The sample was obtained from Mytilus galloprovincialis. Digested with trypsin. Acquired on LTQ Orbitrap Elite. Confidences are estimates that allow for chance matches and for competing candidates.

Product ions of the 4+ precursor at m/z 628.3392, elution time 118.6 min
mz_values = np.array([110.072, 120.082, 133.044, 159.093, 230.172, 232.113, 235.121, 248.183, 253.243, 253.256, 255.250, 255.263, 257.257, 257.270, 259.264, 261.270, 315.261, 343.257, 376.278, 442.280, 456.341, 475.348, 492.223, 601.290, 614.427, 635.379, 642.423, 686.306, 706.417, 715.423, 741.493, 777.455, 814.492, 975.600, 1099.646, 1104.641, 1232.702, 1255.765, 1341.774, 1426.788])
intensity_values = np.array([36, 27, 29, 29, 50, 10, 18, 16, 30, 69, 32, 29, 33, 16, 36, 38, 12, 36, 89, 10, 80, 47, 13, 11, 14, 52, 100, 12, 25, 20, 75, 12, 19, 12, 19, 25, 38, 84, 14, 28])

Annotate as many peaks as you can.
376.278 [y(1)]; 475.348 [y(2)]; 635.379 [y(3)]; 706.417 [y(4)]; 777.455 [y(5)]; 343.257 [b(1)]; 456.341 [b(2)]; 642.423 [b(3)]; 741.493 [b(4)]; 975.600 [b(6)]; 1104.641 [b(7)]; 1232.702 [b(8)]; 1426.788 [b(10)]; 315.261 [a(1)]; 614.427 [a(3)]; 235.121 [int. PH]; 492.223 [int. PHEQ]; 686.306 [int. PHEQHG]; 110.072 [imm H]; 120.082 [imm F]; 133.044 [imm C(cam)]; 159.093 [imm W]; 230.172 [cleaved tag]

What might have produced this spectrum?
{"[+229.1629]-LIWVPHEQHGFC[+57.0215]AAC[+57.0215]VK[+229.1629]": "99%"}

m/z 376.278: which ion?
That's y(1) at m/z 376.278, in other words the last residue (K), charge 1+.

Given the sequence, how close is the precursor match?
The error is +5.9 ppm, given a calculated m/z of 628.3355.

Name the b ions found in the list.
b1, b2, b3, b4, b6, b7, b8 and b10.